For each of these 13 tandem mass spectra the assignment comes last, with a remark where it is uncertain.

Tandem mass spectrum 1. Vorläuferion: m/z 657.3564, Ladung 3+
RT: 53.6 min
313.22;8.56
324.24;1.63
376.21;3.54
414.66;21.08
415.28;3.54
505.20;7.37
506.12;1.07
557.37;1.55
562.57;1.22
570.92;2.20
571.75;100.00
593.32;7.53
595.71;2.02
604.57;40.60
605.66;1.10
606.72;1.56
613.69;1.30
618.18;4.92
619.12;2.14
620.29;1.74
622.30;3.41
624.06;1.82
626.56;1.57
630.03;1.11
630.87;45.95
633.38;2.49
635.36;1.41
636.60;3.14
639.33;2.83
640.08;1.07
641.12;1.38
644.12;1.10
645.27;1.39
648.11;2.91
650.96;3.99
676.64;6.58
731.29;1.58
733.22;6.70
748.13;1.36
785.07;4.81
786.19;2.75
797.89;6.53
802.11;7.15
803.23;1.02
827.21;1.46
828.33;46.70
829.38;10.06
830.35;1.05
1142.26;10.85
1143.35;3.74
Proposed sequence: (+229.16)-EC(+57.02)C(+47.98)DK(+229.16)PLLEK(+229.16) [0.85]
Mods: a TMT 6/10/11-plex tag on the N-terminus, carbamidomethylation on C2, trioxidation on C3, a TMT 6/10/11-plex tag on K5 and a TMT 6/10/11-plex tag on K10
Cleavages seen: 6 of 9
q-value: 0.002
Taxon: Bos taurus
Order not shown by the fragments: E1-C3, P6-L7
Ions assigned: y1 (376.21), y5²⁺ (414.66), y2 (505.20), y2 M+1 (506.12), b5²⁺ (571.75), y6²⁺ (593.32), y3 (618.18), y3 M+1 (619.12), y7²⁺ (650.96), b7²⁺ (676.64), b8²⁺ (733.22), b4 (785.07), b4 M+1 (786.19), y5 (828.33), y5 M+1 (829.38), b5 (1142.26), b5 M+1 (1143.35)

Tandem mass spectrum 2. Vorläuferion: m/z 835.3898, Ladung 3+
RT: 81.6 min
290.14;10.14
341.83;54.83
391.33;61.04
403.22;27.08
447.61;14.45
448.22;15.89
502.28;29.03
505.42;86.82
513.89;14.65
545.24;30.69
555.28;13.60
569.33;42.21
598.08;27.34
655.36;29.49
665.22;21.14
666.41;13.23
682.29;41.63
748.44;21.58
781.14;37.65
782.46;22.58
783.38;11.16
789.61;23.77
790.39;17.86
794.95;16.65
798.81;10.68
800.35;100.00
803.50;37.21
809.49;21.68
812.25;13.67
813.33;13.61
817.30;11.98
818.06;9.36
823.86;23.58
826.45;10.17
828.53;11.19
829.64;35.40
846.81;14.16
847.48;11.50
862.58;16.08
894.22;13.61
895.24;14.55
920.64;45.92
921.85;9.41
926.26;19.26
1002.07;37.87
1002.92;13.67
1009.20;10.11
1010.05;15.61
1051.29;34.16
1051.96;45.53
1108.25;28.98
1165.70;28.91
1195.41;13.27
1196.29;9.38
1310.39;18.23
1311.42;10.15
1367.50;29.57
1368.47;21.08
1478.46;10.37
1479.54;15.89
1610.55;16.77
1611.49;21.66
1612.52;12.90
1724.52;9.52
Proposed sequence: (+229.16)-EGEHVIDQGDD(-18.01)GDNFYVIDR [0.30] or (+229.16)-EGEHVIDQGDDGD(-18.01)NFYVIDR [0.30] or (+229.16)-EGEHVIDQGD(-18.01)DGDNFYVIDR [0.25]
Taxon: Mus musculus
Ions assigned for the first candidate: y2 (290.14), b4²⁺ (341.83), b5²⁺ (391.33), y3 (403.22), b6²⁺ (448.22), y4 (502.28), b7²⁺ (505.42), b3 (545.24), b8²⁺ (569.33), b9²⁺ or y10²⁺ (598.08), b10²⁺ (655.36), y5 (665.22), b4 (682.29), y13²⁺ (748.44), y6 (812.25), precursor-H2O³⁺ (829.64), b14²⁺ (846.81), y15²⁺ (862.58), b15²⁺ (920.64), b16²⁺ (1002.07), b17²⁺ (1051.96), b18²⁺ (1108.25), b19²⁺ (1165.70), y10 (1195.41), y10 M+1 (1196.29), y11 (1310.39), y11 M+1 (1311.42), y12 (1367.50), y12 M+1 (1368.47), y14 (1610.55)

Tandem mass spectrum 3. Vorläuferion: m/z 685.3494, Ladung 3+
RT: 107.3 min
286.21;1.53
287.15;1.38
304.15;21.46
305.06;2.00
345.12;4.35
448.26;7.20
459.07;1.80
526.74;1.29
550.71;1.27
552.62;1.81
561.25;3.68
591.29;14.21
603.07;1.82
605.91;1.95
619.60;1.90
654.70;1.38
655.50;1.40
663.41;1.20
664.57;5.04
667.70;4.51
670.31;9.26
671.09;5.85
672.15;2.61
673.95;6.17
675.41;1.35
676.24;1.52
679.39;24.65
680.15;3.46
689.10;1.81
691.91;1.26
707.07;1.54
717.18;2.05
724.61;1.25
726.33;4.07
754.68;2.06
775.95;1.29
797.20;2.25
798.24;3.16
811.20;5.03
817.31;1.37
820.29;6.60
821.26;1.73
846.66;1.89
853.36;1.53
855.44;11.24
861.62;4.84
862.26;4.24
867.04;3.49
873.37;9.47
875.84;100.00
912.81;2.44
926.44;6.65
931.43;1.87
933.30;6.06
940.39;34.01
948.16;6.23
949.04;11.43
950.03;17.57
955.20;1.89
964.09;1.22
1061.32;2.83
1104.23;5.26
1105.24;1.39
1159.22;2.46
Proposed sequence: (+229.16)-DNFTLIPEGVNGIEER, carrying a sodium ion in place of a proton (+21.982 Da) at an undetermined site [0.90]
Ions assigned: y2 (304.15), b1 (345.12), y10²⁺ (561.25), b8²⁺ (591.29), b11²⁺ (726.33), b5 (820.29), b5 M+1 (821.26), y15²⁺ (855.44), b14-H2O²⁺ (867.04), y8 (873.37), b14²⁺ (875.84), b6 (933.30), b15²⁺ (940.39)

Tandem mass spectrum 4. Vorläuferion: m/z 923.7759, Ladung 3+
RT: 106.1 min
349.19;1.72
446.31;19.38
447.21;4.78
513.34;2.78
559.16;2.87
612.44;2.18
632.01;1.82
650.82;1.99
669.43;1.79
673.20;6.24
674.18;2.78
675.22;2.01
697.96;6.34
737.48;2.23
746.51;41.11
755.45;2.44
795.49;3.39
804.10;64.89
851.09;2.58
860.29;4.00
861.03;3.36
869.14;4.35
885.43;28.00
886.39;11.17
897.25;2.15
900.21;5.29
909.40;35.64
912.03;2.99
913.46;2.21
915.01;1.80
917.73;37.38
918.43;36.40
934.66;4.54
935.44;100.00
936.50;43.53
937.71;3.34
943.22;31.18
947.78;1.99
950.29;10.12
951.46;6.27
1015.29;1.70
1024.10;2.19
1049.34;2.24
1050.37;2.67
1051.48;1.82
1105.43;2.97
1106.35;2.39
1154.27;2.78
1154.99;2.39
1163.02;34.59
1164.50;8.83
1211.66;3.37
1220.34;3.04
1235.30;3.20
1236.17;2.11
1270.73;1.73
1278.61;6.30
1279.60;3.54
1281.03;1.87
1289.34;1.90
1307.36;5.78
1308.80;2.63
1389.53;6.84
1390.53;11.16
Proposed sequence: unidentified

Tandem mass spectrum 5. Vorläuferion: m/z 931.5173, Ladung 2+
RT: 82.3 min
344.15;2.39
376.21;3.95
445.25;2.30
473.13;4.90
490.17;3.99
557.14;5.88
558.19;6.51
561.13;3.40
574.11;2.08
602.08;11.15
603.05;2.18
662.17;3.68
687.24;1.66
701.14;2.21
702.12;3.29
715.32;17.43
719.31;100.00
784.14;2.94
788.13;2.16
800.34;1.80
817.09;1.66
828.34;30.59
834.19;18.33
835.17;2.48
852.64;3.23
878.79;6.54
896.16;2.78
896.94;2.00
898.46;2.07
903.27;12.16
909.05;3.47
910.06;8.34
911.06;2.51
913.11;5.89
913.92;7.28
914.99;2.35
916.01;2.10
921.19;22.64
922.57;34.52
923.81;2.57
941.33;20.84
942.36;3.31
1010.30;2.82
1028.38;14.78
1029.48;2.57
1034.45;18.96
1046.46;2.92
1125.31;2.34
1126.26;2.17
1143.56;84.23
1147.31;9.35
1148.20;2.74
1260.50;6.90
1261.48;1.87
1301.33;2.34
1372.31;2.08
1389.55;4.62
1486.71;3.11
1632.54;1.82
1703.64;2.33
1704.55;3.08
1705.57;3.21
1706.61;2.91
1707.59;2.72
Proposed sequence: (+229.16)-NEELLLSN(+0.98)GTANK(+229.16) [0.99]
Mods: a TMT 6/10/11-plex tag on the N-terminus, deamidation on N8 and a TMT 6/10/11-plex tag on K13
Cleavages seen: 12 of 12
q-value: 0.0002
Taxon: Mus musculus
Order not shown by the fragments: none
Ions assigned: b1 (344.15), y1 (376.21), a2 (445.25), y2 (490.17), y3 (561.13), b3 (602.08), b3 M+1 (603.05), y4 (662.17), a4 (687.24), y5-H2O (701.14), y5-NH3 (702.12), b4 (715.32), y5 (719.31), a5 (800.34), b5 (828.34), y6 (834.19), y6 M+1 (835.17), y7-H2O (903.27), y7 (921.19), precursor-H2O²⁺ (922.57), b6 (941.33), b6 M+1 (942.36), b7-H2O (1010.30), b7 (1028.38), b7 M+1 (1029.48), y8 (1034.45), b8-H2O (1125.31), b8 (1143.56), y9 (1147.31), y9 M+1 (1148.20), y10 (1260.50), y10 M+1 (1261.48), b10 (1301.33), y11 (1389.55), b12 (1486.71)

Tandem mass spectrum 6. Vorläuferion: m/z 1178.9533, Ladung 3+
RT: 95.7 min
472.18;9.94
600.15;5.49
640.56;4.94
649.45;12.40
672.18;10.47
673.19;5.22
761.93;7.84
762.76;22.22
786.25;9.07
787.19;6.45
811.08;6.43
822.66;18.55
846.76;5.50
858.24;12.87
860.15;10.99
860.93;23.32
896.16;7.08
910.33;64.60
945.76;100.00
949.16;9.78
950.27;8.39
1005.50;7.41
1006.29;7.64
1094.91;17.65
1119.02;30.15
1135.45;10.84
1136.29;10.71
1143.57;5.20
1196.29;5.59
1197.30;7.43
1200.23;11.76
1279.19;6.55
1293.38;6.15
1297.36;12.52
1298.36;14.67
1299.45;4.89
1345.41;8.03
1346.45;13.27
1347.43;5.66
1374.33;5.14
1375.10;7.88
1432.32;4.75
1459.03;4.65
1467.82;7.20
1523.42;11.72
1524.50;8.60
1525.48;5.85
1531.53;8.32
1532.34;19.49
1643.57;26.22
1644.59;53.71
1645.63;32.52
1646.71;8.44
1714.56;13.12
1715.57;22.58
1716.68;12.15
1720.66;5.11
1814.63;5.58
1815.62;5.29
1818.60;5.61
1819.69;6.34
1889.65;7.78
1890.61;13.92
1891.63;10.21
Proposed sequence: (+229.16)-GRNDTFYLTPEPVVAPN(+0.98)SPIWYSVQPISR isolated at M+1 [0.45] or (+229.16)-GRN(+0.98)DTFYLTPEPVVAPNSPIWYSVQPISR isolated at M+1 [0.40] or (+229.16)-GRNDTFYLTPEPVVAPNSPIWYSVQPISR isolated at M+2 [0.05]
Taxon: Mus musculus
Ions assigned for the first candidate: y4 (472.18), y5 (600.15), b9²⁺ (649.45), b4 (672.18), y7 (786.25), y14²⁺ (822.66), y15²⁺ (858.24), b13²⁺ (860.15), b14²⁺ (910.33), b15²⁺ (945.76), y8 (949.16), y18²⁺ (1006.29), b18²⁺ (1094.91), y20²⁺ (1119.02), y9 (1135.45), b19²⁺ (1143.57), b8 (1196.29), b20²⁺ (1200.23), b9 (1297.36), y23-H2O²⁺ (1298.36), y11 (1345.41), b22²⁺ (1374.33), y12 (1432.32), b24²⁺ (1467.82), b11 (1523.42), b11 M+1 (1524.50), b25²⁺ (1531.53), y14 (1644.59), y14 M+1 (1645.63), y15 (1715.57), y15 M+1 (1716.68), y16 (1814.63), y16 M+1 (1815.62), b14 (1818.60), b14 M+1 (1819.69), b15 (1889.65)

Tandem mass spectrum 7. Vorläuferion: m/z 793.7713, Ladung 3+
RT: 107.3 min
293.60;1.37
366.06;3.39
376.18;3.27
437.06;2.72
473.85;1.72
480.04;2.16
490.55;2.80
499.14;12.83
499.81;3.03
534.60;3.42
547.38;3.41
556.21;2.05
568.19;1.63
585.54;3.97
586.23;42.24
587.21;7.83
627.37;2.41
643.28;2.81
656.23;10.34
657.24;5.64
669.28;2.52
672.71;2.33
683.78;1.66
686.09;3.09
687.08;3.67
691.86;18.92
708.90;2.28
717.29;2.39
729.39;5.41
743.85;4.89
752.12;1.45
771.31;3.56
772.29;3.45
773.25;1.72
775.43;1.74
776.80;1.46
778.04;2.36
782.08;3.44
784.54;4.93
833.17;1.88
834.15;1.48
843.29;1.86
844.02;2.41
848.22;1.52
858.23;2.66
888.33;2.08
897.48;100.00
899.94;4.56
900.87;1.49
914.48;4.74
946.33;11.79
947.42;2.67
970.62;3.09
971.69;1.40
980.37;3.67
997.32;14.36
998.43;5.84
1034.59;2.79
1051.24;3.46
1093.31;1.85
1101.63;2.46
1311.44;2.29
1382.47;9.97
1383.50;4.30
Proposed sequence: (+229.16)-EDLVFIFW(+31.99)APENAPLK(+229.16) [0.90]
Mods: a TMT 6/10/11-plex tag on the N-terminus, dioxidation on W8 and a TMT 6/10/11-plex tag on K16
Cleavages seen: 7 of 15
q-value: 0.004
Taxon: Mus musculus
Order not shown by the fragments: E1-V4, F5-I6, F7-W8, P10-E11, N12-A13, P14-L15
Ions assigned: y1 (376.18), y7²⁺ (499.14), y8²⁺ (534.60), y3 (586.23), b8²⁺ (656.23), b4 (686.09), b9²⁺ (691.86), y10²⁺ (717.29), y5 (771.31), b13²⁺ (897.48), b6 (946.33), b6 M+1 (947.42), y7-NH3 (980.37), y7 (997.32), y7 M+1 (998.43), b8 (1311.44), b9 (1382.47), b9 M+1 (1383.50)

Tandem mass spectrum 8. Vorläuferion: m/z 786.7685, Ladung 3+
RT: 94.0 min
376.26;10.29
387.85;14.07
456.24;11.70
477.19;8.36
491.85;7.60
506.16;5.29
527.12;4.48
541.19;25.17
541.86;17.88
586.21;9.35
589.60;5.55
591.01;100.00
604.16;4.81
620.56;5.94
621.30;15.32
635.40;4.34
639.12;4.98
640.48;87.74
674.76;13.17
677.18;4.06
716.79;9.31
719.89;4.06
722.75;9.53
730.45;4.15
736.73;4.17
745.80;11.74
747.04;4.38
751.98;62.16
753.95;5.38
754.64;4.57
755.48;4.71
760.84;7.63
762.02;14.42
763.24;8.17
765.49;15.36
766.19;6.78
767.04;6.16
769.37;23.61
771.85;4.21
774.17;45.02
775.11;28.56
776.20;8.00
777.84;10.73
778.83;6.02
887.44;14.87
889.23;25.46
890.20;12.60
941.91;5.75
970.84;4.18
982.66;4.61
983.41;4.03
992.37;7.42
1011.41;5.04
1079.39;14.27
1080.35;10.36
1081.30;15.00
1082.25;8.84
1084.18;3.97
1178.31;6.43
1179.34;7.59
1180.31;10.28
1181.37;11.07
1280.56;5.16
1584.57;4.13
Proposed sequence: (+229.16)-IIPGADADVVVW(+3.99)DPEATK(+229.16) [0.90]
Mods: a TMT 6/10/11-plex tag on the N-terminus, oxidation to kynurenine on W12 and a TMT 6/10/11-plex tag on K18
Cleavages seen: 9 of 17
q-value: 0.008
Taxon: Mus musculus
Order not shown by the fragments: I1-I2, P3-V9, E15-A16
Ions assigned: y1 (376.26), b2 (456.24), y2 (477.19), b9²⁺ (541.19), y8²⁺ (589.60), b10²⁺ (591.01), y9²⁺ (639.12), b11²⁺ (640.48), y4 (677.18), y5 (774.17), y5 M+1 (775.11), y6 (889.23), y6 M+1 (890.20), y7 (1079.39), y7 M+1 (1080.35), b9 (1081.30), b9 M+1 (1082.25), y8 (1178.31), b10 (1180.31), b13 (1584.57)

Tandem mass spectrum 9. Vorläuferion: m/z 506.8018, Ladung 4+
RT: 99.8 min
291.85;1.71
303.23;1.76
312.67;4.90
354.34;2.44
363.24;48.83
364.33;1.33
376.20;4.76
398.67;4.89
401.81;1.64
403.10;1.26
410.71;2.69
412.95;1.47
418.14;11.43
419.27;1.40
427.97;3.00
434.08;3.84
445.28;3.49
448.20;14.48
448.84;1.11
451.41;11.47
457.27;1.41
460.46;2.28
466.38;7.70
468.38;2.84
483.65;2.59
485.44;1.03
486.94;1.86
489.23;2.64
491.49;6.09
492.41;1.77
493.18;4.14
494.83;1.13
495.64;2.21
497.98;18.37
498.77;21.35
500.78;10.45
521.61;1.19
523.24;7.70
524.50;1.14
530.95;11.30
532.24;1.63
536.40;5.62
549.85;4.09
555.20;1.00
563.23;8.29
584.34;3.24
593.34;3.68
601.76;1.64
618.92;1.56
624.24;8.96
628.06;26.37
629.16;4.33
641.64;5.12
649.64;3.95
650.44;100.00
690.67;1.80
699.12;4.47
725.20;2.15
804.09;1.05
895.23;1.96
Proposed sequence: (+229.16)-ILIRPLYSNPPLN(+0.98)GAR [0.95]
Mods: a TMT 6/10/11-plex tag on the N-terminus and deamidation on N13
Cleavages seen: 4 of 15
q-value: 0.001
Taxon: Mus musculus
Order not shown by the fragments: I1-Y7, S8-P10, N13-R16
Ions assigned: b4²⁺ or y7²⁺ (363.24), y4 (418.14), y4 M+1 (419.27), y5 (530.95), b7²⁺ (549.85), y6 (628.06), y6 M+1 (629.16), b9²⁺ or y12²⁺ (650.44)

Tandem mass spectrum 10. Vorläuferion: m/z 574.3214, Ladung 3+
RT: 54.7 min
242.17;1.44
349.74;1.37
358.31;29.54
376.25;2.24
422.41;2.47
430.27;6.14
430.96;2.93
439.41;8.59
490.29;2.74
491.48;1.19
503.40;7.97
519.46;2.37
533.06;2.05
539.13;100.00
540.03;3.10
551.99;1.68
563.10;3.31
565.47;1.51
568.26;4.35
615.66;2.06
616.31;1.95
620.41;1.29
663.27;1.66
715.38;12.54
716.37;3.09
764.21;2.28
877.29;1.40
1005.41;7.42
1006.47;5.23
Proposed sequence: (+229.16)-C(+57.02)SSVTLQPGANK(+229.16) isolated at M+1 [0.99]
Mods: a TMT 6/10/11-plex tag on the N-terminus, carbamidomethylation on C1 and a TMT 6/10/11-plex tag on K12
Cleavages seen: 6 of 11
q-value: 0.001
Taxon: Mus musculus
Order not shown by the fragments: C1-V4, P8-A10
Ions assigned: y5²⁺ or y1-H2O (358.31), y1 (376.25), y6²⁺ (422.41), b6-H2O²⁺ (430.27), b6²⁺ (439.41), y2 (490.29), y2 M+1 (491.48), b7²⁺ (503.40), precursor-H2O³⁺ (568.26), b10²⁺ (615.66), b4 (663.27), y5 (715.38), y5 M+1 (716.37), b5 (764.21), b7 (1005.41), b7 M+1 (1006.47)

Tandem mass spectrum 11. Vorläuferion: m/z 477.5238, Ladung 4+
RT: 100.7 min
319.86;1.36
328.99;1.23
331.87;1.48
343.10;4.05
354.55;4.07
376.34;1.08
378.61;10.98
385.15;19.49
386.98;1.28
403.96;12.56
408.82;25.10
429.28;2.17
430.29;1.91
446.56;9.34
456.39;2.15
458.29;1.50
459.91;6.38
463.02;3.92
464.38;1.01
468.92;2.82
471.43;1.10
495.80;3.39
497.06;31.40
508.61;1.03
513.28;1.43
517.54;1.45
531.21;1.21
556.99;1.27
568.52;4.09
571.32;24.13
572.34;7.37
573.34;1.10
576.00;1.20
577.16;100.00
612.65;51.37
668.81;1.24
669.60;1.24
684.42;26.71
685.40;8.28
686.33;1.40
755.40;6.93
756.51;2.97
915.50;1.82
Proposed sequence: (+229.16)-ILDIAC(+57.02)WVH(+57.02)HK(+229.16) [0.60] or (+229.16)-ILDIAC(+57.02)WVHH(+57.02)K(+229.16) [0.10]
Ions assigned for the first candidate: b1 (343.10), b5²⁺ (378.61), y6³⁺ (385.15), y4²⁺ (403.96), y7³⁺ (408.82), y8³⁺ (446.56), b2 (456.39), y5²⁺ (497.06), b3 (571.32), b3 M+1 (572.34), y6²⁺ (577.16), y7²⁺ (612.65), b4 (684.42), b4 M+1 (685.40), b5 (755.40), b5 M+1 (756.51), b6 (915.50)

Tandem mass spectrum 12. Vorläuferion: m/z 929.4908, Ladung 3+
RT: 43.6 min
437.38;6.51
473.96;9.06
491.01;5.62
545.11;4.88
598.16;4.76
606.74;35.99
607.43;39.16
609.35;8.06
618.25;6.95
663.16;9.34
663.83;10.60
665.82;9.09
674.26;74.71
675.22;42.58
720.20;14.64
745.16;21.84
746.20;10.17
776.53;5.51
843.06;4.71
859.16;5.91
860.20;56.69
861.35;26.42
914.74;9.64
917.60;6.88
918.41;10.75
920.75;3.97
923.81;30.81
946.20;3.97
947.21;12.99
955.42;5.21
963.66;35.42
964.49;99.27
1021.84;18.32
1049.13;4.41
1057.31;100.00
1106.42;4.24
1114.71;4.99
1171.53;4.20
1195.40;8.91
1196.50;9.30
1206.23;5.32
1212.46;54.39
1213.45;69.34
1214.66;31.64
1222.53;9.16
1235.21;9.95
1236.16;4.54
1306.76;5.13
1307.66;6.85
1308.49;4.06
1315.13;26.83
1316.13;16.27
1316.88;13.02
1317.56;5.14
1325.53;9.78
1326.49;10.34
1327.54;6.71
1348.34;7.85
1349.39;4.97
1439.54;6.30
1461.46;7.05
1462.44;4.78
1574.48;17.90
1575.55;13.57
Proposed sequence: (+229.16)-NTNDAN(+0.98)SC(+57.02)QIIIPQNQVNRK(+229.16) [0.80] or (+229.16)-NTN(+0.98)DANSC(+57.02)QIIIPQNQVNRK(+229.16) [0.05]
Ions assigned for the first candidate: y5²⁺ (437.38), y8²⁺ (606.74), y9²⁺ (663.16), b10-H2O²⁺ (665.82), b4 (674.26), b4 M+1 (675.22), y10²⁺ (720.20), b5 or y4 (745.16), y11²⁺ (776.53), b6 (860.20), b6 M+1 (861.35), b7 (947.21), y14²⁺ (964.49), y15²⁺ or b16²⁺ (1021.84), y16²⁺ (1057.31), y17²⁺ (1114.71), y18²⁺ (1171.53), y8-NH3 (1195.40), b19²⁺ (1206.23), y8 (1212.46), y19²⁺ (1222.53), b9 (1235.21), b9 M+1 (1236.16), y9-H2O (1307.66), y9 (1325.53), b10 (1348.34), b10 M+1 (1349.39), b11 (1461.46), b11 M+1 (1462.44), b12 (1574.48), b12 M+1 (1575.55)

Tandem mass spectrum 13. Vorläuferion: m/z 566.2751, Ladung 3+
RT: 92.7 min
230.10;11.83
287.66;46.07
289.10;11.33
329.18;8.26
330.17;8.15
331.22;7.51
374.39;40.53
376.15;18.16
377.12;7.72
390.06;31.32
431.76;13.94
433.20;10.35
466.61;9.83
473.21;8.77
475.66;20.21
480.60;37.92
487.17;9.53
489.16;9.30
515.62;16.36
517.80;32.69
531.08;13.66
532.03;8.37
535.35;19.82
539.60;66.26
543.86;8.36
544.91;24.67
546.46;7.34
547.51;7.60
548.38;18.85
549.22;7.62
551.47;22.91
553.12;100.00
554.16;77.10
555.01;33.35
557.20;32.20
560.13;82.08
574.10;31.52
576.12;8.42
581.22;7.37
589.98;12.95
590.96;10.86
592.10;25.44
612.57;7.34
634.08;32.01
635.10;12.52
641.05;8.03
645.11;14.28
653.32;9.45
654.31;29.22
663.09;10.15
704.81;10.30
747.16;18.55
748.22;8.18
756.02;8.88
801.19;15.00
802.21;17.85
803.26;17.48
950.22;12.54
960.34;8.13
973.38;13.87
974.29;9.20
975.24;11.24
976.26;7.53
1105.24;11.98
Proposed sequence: (+229.16)-EQFLDGDAW(+15.99)TNR [0.75]
Ions assigned: y2 (289.10), y3 (390.06), y8²⁺ (475.66), b2 (487.17), b7²⁺ (517.80), b8²⁺ (553.12), precursor-H2O³⁺ (560.13), y4 (592.10), b3 (634.08), b3 M+1 (635.10), y5-H2O or b9-H2O²⁺ (645.11), b9²⁺ (654.31), y5 (663.09), b10²⁺ (704.81), b4 (747.16), b4 M+1 (748.22), y8 (950.22), b8 (1105.24)

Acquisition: The sample was sourced from Mus musculus. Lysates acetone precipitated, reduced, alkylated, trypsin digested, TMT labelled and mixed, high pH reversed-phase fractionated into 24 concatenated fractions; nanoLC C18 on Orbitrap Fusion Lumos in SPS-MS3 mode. Cleaved with trypsin. Fragmentation used: CID. Fragment m/z values are accurate only to about 0.5.